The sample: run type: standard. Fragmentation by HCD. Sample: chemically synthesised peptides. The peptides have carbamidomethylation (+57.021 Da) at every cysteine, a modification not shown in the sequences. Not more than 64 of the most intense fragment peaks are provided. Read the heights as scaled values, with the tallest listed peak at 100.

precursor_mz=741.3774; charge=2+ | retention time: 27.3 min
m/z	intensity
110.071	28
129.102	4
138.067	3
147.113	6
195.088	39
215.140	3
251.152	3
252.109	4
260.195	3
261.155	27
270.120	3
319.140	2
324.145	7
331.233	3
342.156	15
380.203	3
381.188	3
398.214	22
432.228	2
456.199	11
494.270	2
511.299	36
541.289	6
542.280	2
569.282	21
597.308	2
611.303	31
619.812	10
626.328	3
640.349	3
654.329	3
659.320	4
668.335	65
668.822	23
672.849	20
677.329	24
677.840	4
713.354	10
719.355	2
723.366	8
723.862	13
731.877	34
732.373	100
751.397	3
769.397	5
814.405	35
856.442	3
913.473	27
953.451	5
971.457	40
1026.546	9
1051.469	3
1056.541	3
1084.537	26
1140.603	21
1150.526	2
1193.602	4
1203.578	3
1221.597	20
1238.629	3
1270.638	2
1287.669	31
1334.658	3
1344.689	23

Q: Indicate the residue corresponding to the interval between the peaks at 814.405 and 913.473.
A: It works out to 99.068, which fits valine (V) (residue mass 99.068).

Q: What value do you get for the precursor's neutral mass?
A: 1480.740 Da, calculated as (m/z − 1.00728) × 2.

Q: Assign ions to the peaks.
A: precursor-H2O²⁺ 732.373, b9 971.457, b2 195.088, y4 511.299, y7 814.405, b11²⁺ 611.303, y11 1287.669, Imm-H 110.071, y8 913.473, y2 261.155, b10 1084.537, y12 1344.689, y3 398.214, b5 569.282, y10 1140.603, b11 1221.597, y12²⁺ 672.849, b3 342.156, b4 456.199, y6 713.354, b3-H2O 324.145, y1 147.113, a5 541.289, b7 769.397, b9-H2O 953.451, internal HN 252.109, y1-H2O 129.102, a11 1193.602, b12-H2O²⁺ 659.320, a10 1056.541, b11-H2O 1203.578, y3-NH3 381.188, y3-H2O 380.203, internal IH 251.152, y5 626.328, internal GFN 319.140, y4-NH3 494.270, y11-NH3 1270.638

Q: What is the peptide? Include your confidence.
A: HGFNLVTSDIHNK
Conf.: confident, 99%

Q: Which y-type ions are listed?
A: y1, y2, y3, y4, y5, y6, y7, y8, y10, y11 and y12.

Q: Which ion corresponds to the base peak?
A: The peak at m/z 732.373 is precursor-H2O²⁺: the whole peptide after loss of water.

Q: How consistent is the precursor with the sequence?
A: The computed m/z is 741.3784; the error is therefore -1.4 ppm.